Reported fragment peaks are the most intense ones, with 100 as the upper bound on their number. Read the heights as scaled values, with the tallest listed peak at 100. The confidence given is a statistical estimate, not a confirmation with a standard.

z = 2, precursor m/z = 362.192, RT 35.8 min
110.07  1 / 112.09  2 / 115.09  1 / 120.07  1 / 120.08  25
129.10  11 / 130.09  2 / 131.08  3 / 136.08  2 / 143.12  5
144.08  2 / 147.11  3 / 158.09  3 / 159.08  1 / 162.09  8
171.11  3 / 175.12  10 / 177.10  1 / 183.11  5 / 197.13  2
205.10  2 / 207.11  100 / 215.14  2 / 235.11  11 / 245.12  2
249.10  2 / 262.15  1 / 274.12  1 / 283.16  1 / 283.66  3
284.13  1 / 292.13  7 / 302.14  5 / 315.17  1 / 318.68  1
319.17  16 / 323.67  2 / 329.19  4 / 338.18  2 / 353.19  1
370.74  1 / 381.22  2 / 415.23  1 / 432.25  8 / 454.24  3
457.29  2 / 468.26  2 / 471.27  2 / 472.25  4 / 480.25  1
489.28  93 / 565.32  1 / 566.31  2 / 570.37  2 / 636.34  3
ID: SFGLGSR
Est. probability: 99%
PTMs: none
Monoisotopic mass: 722.3711 Da
Explained intensity: 80%
Bond coverage: 6 of 6
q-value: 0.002
What each peak is: 112.09 (immonium R-NH3), 120.08 (immonium F), 143.12 (int GL-CO), 158.09 (y1-NH3), 171.11 (int GL), 175.12 (y1), 177.10 (int FG-CO), 205.10 (int FG), 207.11 (a2), 235.11 (b2), 245.12 (y2-NH3), 262.15 (y2), 274.12 (b3-H2O), 292.13 (b3), 302.14 (y3-NH3), 315.17 (int GLGS), 318.68 (y6++), 319.17 (y3), 353.19 (prec-H2O++), 415.23 (y4-NH3), 432.25 (y4), 471.27 (y5-H2O), 472.25 (y5-NH3), 489.28 (y5), 636.34 (y6)

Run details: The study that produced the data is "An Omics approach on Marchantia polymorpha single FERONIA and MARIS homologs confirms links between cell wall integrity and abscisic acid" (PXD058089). Material from Marchantia polymorpha was analysed. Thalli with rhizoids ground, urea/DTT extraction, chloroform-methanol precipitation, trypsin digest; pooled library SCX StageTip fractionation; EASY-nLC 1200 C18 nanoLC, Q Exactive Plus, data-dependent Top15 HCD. Recorded for this sample: run type: fraction series; material: thallus with rhizoids; pooled conditions: Tak-1, Tak-2, Mpfer-1, Mpmri-1; extract: strong cation exchange fractionation; fraction: SCX fraction 8. Protein cleavage by trypsin. The fragmentation method was HCD, and the measurements were made on Q Exactive Plus.